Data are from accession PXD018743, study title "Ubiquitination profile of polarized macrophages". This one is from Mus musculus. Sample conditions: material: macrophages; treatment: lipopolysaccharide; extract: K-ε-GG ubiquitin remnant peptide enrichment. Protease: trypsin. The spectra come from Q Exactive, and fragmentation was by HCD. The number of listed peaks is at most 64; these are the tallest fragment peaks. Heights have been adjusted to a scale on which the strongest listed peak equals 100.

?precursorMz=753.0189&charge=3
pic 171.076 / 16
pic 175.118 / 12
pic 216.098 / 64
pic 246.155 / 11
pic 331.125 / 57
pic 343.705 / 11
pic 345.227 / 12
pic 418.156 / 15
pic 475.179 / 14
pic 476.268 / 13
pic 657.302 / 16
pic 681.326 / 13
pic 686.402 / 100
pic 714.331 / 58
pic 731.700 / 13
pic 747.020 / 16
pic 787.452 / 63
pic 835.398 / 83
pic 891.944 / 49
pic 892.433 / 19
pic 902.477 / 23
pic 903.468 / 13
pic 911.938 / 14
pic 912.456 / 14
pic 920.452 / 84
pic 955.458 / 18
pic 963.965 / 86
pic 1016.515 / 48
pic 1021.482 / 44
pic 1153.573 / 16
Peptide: SGADSGLK[+114.0429]NC[+57.0215]HNDTPLMVAR - near certain, 99%
Modifications: a diglycine remnant of ubiquitin on K8 and carbamidomethylation on C10
Monoisotopic mass: 2256.0375 Da
Explained intensity: 93%
Bond coverage: 16 of 19
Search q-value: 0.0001
Protein match: B-cell lymphoma 3 protein homolog (Bcl3, Q9Z2F6)
Taxon: Mus musculus
Observed mass: 2256.035 Da
Order taken from the database: S1-A3, P15-L16
Assignments: y1+ = 175.118 | y2+ = 246.155 | y3+ = 345.227 | y4+ = 476.268 | y6+ = 686.402 | y6++ = 343.705 | y7+ = 787.452 | y8+ = 902.477 | y9+ = 1016.515 | y10+ = 1153.573 | y11++ = 657.302 | y12++ = 714.331 | y13++ = 835.398 | y14++ = 891.944 | y15++ = 920.452 | y16++ = 963.965 | y17++ = 1021.482 | y17+++ = 681.326 | b3+ = 216.098 | b4+ = 331.125 | b5+ = 418.156 | b6+ = 475.179 | y15-NH3++ = 911.938 | y16-NH3++ = 955.458 | precursor-H2O+++ = 747.020